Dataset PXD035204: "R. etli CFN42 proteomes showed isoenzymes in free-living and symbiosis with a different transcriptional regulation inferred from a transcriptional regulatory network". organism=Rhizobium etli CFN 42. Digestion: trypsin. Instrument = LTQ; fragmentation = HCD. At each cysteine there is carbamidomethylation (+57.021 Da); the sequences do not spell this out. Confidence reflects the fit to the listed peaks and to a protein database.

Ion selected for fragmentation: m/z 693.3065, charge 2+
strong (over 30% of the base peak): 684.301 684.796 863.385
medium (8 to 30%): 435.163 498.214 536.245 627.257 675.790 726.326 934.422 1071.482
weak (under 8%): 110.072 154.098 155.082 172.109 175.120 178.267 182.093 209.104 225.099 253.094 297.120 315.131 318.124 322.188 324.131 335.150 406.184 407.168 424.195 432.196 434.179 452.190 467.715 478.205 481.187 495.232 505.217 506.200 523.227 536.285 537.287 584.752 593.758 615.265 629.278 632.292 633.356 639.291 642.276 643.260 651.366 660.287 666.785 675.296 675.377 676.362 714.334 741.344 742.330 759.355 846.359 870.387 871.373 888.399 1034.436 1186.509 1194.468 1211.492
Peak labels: y(1) (175.12), y(2) (335.15), y(3) (498.21), y(4) (627.26), y(5) (726.33), y(6) (863.39), y(6) 2+ (432.20), y(7) (934.42), y(7) 2+ (467.72), y(8) (1071.48), y(8) 2+ (536.25), y(9) (1186.51), y(9) 2+ (593.76), y(10) 2+ (629.28), b(3) (315.13), b(4) (452.19), b(5) (523.23), b(6) (660.29), b(7) (759.36), b(8) (888.40), b(10) (1211.49), y(2)-NH3 (318.12), y(3)-NH3 (481.19), y(6)-NH3 (846.36), y(9)-H2O 2+ (584.75), b(2)-H2O (182.09), b(3)-H2O (297.12), b(4)-H2O (434.18), b(4)-NH3 (435.16), b(5)-H2O (505.22), b(5)-NH3 (506.20), b(6)-H2O (642.28), b(6)-NH3 (643.26), b(7)-H2O (741.34), b(7)-NH3 (742.33), b(8)-H2O (870.39), b(8)-NH3 (871.37), b(9)-NH3 (1034.44), b(10)-NH3 (1194.47), a(2) (172.11), a(4) (424.20), a(5) (495.23), a(6) (632.29), precursor-H2O 2+ (684.30), precursor-NH3 2+ (684.80), int HA (209.10), int DH-CO (225.10), int DH (253.09), int ADH (324.13), imm(H) (110.07)
Proposed peptide: QADHAHVEYCR - almost certain
Modifications: only the fixed ones
Chemical formula: C57H84N20O19S
Monoisotopic mass: 1384.5942 Da
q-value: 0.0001
Species: Rhizobium etli
Neutral mass: 1384.598 Da
Order taken from the database: none